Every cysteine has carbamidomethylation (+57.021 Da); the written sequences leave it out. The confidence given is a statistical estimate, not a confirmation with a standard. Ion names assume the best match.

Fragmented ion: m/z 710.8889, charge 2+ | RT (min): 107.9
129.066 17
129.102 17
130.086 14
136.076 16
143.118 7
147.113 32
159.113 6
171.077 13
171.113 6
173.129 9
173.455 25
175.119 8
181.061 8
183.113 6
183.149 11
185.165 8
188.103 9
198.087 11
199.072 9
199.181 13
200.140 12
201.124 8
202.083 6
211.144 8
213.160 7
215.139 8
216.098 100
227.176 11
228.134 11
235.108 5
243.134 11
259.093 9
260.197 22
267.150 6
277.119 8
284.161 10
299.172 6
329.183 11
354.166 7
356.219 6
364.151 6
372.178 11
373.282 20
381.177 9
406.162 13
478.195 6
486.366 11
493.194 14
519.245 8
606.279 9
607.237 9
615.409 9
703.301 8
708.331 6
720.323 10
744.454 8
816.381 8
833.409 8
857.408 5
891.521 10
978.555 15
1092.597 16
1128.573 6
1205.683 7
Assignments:
| m/z | ion |
|---|---|
| 147.113 | y1 +K |
| 260.197 | y2 +I |
| 373.282 | y3 +L |
| 486.366 | y4 +I |
| 615.409 | y5 +E |
| 744.454 | y6 +E |
| 891.521 | y7 +F |
| 978.555 | y8 +S |
| 1092.597 | y9 +N |
| 1205.683 | y10 +L |
| 216.098 | b2 +TN |
| 329.183 | b3 +L |
| 129.102 | y1-H2O |
| 130.086 | y1-NH3 |
| 198.087 | b2-H2O |
| 199.072 | b2-NH3 |
| 188.103 | a2 |
| 199.181 | internal-IL-CO |
| 200.140 | internal-NL-CO |
| 202.083 | internal-NS |
| 215.139 | internal-EI-CO |
| 227.176 | internal-IL |
| 228.134 | internal-NL |
| 235.108 | internal-SF |
| 243.134 | internal-EI |
| 259.093 | internal-EE |
| 277.119 | internal-FE |
| 354.166 | internal-EEI-H2O |
| 356.219 | internal-EIL |
| 364.151 | internal-SFE |
| 372.178 | internal-EEI |
| 406.162 | internal-FEE |
| 478.195 | internal-NSFE |
| 493.194 | internal-SFEE |
| 519.245 | internal-FEEI |
Ranked matches:
1. TNLNSFEEILIK [99%]
Mods: none | Formula: C64H105N15O21 | Calculated monoisotopic mass: 1419.7609 Da | Explained intensity: 65% | Cleavages seen: 10 of 11 | Species: Fusobacterium nucleatum | Observed mass: 1419.763 Da | Order not shown by the fragments: T1-N2

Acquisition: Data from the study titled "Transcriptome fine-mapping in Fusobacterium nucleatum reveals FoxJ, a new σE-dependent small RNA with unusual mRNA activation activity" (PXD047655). Sample organism: Fusobacterium nucleatum subsp. nucleatum ATCC 23726. Recorded for this sample: strain: ATCC 23726; material: cells; genome: NZ_CP028109.1. Enzymatic digestion was performed using trypsin. Acquisition details: instrument Orbitrap Fusion, fragmentation HCD.